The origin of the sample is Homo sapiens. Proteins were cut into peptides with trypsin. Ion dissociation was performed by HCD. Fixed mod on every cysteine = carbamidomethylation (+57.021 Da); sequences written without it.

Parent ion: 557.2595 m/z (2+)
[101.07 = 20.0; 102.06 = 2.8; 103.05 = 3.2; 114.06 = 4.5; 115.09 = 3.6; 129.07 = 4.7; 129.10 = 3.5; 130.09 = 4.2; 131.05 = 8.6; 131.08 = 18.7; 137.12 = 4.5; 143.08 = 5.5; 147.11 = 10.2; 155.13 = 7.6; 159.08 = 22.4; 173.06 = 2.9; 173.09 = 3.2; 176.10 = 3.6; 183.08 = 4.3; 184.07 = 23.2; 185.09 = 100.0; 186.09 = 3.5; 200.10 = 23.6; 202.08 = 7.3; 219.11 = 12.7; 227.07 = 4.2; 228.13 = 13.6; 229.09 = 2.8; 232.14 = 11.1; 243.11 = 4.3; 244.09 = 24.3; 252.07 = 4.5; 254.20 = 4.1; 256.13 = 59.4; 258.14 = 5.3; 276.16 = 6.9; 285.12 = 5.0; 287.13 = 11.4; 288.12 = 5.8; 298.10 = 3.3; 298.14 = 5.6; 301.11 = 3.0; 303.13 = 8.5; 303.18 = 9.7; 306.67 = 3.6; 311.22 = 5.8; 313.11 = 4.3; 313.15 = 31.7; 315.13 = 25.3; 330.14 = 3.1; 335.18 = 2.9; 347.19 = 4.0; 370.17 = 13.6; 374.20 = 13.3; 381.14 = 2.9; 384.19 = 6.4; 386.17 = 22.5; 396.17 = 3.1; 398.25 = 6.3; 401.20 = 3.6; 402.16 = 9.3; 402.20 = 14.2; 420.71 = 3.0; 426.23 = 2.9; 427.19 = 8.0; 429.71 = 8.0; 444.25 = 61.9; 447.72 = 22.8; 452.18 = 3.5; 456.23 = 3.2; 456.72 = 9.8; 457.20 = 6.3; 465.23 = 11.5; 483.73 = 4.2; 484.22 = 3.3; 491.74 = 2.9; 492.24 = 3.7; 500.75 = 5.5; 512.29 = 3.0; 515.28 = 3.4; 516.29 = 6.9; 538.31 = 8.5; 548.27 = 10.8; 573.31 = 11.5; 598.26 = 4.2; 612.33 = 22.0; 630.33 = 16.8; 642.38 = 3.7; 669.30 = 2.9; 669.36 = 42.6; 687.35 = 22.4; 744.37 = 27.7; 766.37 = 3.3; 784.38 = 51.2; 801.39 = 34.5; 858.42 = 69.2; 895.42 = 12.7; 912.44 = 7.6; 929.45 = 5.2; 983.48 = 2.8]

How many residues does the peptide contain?
11 amino acid residues.

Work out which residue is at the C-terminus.
The residue is lysine (K).

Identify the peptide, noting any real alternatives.
[+43.0058]-SAQDGPAPAEK
Confidence: 99%
Alternatives: none found

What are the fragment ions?
immonium Q = 101.07; immonium E = 102.06; a1+ = 103.05; y1-H2O+ = 129.10; y1-NH3+ = 130.09; b1+ = 131.05; y1+ = 147.11; b2-H2O+ = 184.07; b2+ = 202.08; y5++ = 258.14; y2+ = 276.16; internal-PAE = 298.14; internal-QDG = 301.11; y6++ = 306.67; b3-NH3+ = 313.11; internal-AQD = 315.13; b3+ = 330.14; y7++ = 335.18; y3+ = 347.19; y4-H2O+ = 426.23; y4+ = 444.25; y9-H2O++ = 447.72; y9++ = 456.72; y10-NH3++ = 483.73; y10++ = 492.24; y5+ = 515.28; y6+ = 612.33; y7+ = 669.36; y8-H2O+ = 766.37; y8+ = 784.38; y9-NH3+ = 895.42; y9+ = 912.44; y10+ = 983.48

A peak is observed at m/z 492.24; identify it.
Ion y10++ is the peak at m/z 492.24: the last 10 residues (AQDGPAPAEK), charge 2+.

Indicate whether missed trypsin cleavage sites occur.
Missed cleavages: none.

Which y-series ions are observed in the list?
y1, y2, y3, y4, y5, y6, y7, y8, y9 and y10.

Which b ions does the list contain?
b1, b2 and b3.